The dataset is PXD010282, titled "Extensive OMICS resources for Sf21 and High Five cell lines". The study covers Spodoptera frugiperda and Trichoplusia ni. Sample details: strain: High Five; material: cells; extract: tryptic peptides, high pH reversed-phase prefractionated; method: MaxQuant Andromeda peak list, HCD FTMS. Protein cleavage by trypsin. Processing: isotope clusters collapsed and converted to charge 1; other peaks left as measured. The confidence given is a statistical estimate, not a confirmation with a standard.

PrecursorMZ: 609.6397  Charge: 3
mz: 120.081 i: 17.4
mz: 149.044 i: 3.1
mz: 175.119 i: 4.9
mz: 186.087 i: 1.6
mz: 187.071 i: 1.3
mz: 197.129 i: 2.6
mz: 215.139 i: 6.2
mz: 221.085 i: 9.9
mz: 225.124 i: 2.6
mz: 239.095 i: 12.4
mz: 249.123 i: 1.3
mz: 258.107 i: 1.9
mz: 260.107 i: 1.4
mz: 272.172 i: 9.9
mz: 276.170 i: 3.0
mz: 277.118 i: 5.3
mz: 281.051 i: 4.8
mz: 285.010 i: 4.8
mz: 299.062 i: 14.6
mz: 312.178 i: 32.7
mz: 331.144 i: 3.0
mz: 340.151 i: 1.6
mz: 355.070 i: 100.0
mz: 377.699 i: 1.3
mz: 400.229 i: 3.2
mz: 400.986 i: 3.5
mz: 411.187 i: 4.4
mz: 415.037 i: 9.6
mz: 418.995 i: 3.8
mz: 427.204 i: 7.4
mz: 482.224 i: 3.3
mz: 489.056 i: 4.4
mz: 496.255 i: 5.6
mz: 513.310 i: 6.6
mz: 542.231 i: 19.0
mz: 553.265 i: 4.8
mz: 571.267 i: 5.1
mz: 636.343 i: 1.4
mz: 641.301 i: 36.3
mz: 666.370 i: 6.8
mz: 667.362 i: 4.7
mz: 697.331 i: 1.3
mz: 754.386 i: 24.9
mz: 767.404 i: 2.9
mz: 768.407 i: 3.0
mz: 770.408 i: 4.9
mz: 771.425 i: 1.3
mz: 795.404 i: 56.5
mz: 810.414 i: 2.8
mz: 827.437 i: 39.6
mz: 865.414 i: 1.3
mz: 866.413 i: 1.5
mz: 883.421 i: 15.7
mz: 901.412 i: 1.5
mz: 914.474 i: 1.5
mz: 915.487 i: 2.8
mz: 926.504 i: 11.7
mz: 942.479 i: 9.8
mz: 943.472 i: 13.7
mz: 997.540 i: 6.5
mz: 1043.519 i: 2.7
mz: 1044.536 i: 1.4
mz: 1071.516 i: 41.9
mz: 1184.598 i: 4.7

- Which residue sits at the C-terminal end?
  Arginine [R].

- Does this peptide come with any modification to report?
  No.

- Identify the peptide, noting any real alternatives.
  {"ELDAAAMQAVGQELQPR": 0.99}

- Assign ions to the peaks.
  175.119 (y1) | 215.139 (a2) | 225.124 (b2-H2O) | 272.172 (y2) | 340.151 (b3-H2O) | 400.229 (y3) | 411.187 (b4-H2O) | 482.224 (b5-H2O) | 513.310 (y4) | 553.265 (b6-H2O) | 571.267 (b6) | 770.408 (y6) | 810.414 (y7-NH3) | 827.437 (y7) | 901.412 (b9) | 926.504 (y8) | 997.540 (y9)